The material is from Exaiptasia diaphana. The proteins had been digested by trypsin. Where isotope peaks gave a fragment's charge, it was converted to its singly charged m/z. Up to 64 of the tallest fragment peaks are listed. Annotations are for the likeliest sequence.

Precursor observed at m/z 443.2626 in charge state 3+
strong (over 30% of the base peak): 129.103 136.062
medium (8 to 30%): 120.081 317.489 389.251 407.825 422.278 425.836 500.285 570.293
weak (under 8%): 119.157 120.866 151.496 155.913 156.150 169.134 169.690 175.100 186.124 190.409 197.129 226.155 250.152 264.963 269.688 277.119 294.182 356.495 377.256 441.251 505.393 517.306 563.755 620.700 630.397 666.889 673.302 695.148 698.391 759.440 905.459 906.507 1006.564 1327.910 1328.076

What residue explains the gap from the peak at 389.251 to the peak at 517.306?
Delta = 128.055; match: glutamine (Q) (residue mass 128.059).

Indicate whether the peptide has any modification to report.
Negative.

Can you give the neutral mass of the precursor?
1326.766 Da, obtained as 3 × (m/z − 1.00728).

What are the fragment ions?
389.25: y4
517.31: y5
630.40: y6
759.44: y7
906.51: y8
226.16: b2
422.28: b4
698.39: b6
129.10: y1-H2O
500.29: y5-NH3
294.18: internal PPV
441.25: internal PPVF
570.29: internal PPVFE
120.08: imm. F

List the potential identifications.
KPPVFELQGGKK, probability 99%

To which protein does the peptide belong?
Adenylyl cyclase-associated protein (A0A913XY35), residues 280 to 291.